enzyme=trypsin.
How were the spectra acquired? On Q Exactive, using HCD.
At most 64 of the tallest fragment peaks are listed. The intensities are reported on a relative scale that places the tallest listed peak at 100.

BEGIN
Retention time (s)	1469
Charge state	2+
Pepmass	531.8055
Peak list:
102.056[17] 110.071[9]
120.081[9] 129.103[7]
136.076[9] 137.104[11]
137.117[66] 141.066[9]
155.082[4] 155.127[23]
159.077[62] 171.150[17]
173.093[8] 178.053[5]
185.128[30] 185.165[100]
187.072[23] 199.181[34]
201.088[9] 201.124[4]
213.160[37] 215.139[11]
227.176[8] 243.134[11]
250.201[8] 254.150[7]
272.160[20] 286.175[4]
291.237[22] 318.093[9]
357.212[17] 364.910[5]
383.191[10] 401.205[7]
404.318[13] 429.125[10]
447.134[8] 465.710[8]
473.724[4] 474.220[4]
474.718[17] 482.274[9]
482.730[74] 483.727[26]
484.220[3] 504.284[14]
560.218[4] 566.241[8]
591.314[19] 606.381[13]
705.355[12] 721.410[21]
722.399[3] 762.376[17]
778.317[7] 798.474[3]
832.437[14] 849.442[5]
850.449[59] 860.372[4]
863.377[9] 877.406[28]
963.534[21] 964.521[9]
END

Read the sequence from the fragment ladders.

Precursor m/z = 531.8055, charge = 2+, neutral mass = 1061.596 Da.

y series (read from the C-terminus; start 19.018, water plus a proton):
y1 155.127: +136.109 = K(+8.01)
y2 291.237: +136.110 = K(+8.01)
y3 404.318: +113.081 = L/I
y5 606.381: +202.063 = a gap that could be A + M, or D + S
y6 721.410: +115.029 = D
y7 850.449: +129.039 = E
y8 963.534: +113.085 = L/I
From the last y ion to the intact peptide (MH+): 99.07 = V

What the steps support is VLED[202.063 Da]LK[Label:13C(6)15N(2)]K[Label:13C(6)15N(2)]; they leave the rest open. Each L may be isoleucine.

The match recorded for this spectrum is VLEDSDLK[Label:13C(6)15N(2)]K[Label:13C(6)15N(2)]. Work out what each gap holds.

The gap of 202.063 is SD, calculated 202.059.
Peptide mass: 1061.594 Da (calculated).

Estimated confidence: very high
Fragment assignments:
155.127	y1+
291.237	y2+
404.318	y3+
606.381	y5+
721.410	y6+
850.449	y7+
963.534	y8+
482.274	y8++
213.160	b2+
137.117	y1-H2O+
832.437	y7-H2O+
185.165	a2+
318.093	int(DSD)
447.134	int(EDSD)
102.056	imm. E